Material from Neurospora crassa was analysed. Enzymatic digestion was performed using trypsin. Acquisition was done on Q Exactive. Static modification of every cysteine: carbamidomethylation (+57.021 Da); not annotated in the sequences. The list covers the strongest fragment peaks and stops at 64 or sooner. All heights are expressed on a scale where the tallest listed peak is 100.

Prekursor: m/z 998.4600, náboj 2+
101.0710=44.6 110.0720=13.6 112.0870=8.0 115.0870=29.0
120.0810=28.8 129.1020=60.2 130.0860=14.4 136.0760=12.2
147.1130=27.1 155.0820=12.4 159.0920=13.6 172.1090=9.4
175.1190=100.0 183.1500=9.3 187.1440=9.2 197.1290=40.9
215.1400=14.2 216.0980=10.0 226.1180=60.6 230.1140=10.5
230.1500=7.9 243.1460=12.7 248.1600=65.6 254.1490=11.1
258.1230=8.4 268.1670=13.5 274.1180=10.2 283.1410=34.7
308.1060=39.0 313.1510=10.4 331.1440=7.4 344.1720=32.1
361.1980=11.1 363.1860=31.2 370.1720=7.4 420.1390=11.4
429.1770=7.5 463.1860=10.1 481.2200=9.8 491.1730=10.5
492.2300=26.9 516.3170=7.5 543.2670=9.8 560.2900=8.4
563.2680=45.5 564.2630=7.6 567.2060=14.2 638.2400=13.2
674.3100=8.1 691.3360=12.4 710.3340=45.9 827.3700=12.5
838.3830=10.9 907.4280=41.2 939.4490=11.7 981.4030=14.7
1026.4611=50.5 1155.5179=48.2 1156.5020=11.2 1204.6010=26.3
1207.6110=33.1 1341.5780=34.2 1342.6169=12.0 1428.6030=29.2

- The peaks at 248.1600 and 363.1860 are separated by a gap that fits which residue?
  Measured gap 115.0260 versus residue mass 115.0269: a match to aspartate (D).

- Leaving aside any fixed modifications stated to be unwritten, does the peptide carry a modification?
  No modifications to list.

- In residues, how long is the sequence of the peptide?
  Number of residues: 18.

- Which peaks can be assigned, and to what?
  147.1130 = y1 +K; 248.1600 = y2 +T; 363.1860 = y3 +D; 492.2300 = y4 +E; 563.2680 = y5 +A; 710.3340 = y6 +F; 838.3830 = y7 +Q; 939.4490 = y8 +T; 1026.4611 = y9 +S; 1155.5179 = y10 +E; 1341.5780 = y11 +W; 1428.6030 = y12 +S; 827.3700 = y14++ +PQ; 215.1400 = b2 +LT; 129.1020 = y1-H2O; 130.0860 = y1-NH3; 230.1500 = y2-H2O; 197.1290 = b2-H2O; 268.1670 = b3-H2O; 187.1440 = a2; 155.0820 = int GP; 216.0980 = int QS; 226.1180 = int PQ; 230.1140 = int TQ; 274.1180 = int SW; 283.1410 = int GPQ; 313.1510 = int PQS; 370.1720 = int GPQS; 101.0710 = Imm-Q; 120.0810 = Imm-F; 159.0920 = Imm-W

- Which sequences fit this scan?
  LTAGPQSWESTQFAEDTK
Est. probability: 0.90